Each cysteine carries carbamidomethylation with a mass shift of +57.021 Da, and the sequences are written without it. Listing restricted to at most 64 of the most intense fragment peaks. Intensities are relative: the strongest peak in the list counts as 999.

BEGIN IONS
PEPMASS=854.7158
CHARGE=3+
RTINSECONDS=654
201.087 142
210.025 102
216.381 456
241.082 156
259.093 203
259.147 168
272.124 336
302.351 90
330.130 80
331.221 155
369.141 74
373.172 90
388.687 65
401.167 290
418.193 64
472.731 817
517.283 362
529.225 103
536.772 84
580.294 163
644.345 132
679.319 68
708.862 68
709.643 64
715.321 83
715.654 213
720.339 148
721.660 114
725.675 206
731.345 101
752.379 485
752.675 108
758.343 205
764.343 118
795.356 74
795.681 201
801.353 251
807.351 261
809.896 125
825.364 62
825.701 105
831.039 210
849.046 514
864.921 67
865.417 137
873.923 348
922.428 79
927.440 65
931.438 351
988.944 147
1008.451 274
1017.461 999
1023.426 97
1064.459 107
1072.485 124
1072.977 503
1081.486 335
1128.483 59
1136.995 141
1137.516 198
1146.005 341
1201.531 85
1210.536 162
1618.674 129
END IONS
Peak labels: 331.221 -> y2 | 517.283 -> y4 | 259.147 -> y4++ | 388.687 -> y7++ | 472.731 -> y9++ | 536.772 -> y10++ | 580.294 -> y11++ | 644.345 -> y12++ | 708.862 -> y13++ | 752.379 -> y14++ | 809.896 -> y15++ | 873.923 -> y16++ | 931.438 -> y17++ | 988.944 -> y18++ | 1017.461 -> y19++ | 1081.486 -> y20++ | 1146.005 -> y21++ | 764.343 -> y21+++ | 1210.536 -> y22++ | 831.039 -> y23+++ | 272.124 -> b3 | 401.167 -> b4 | 529.225 -> b5 | 1618.674 -> b15 | 1023.426 -> b20++ | 758.343 -> y7-H2O | 927.440 -> y9-NH3 | 864.921 -> y16-H2O++ | 865.417 -> y16-NH3++ | 922.428 -> y17-H2O++ | 1008.451 -> y19-H2O++ | 1072.485 -> y20-H2O++ | 1072.977 -> y20-NH3++ | 1136.995 -> y21-H2O++ | 1137.516 -> y21-NH3++ | 1201.531 -> y22-H2O++ | 373.172 -> a4 | 849.046 -> parent-NH3+++ | 201.087 -> internal-AE | 241.082 -> internal-EE-H2O | 259.093 -> internal-EE | 330.130 -> internal-AEE
Ranked matches:
- AAEEQGDDQDSEKSKPAGSDGERR [99%]
Elemental formula: C99H160N34O46
Calculated monoisotopic mass: 2561.1226 Da
Explained intensity: 76%
Bonds covered: 18 of 23
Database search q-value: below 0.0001
From protein: Heterogeneous nuclear ribonucleoprotein U-like protein 2 (HNRNPUL2, Q1KMD3)
Position in protein: 175-198
Observed mass: 2561.126 Da
Residues whose order the peaks leave open: P16-A17, G18-D20, G21-E22

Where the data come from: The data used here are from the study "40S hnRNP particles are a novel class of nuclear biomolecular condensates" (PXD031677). The sample was obtained from Homo sapiens. Proteolytic enzyme: trypsin.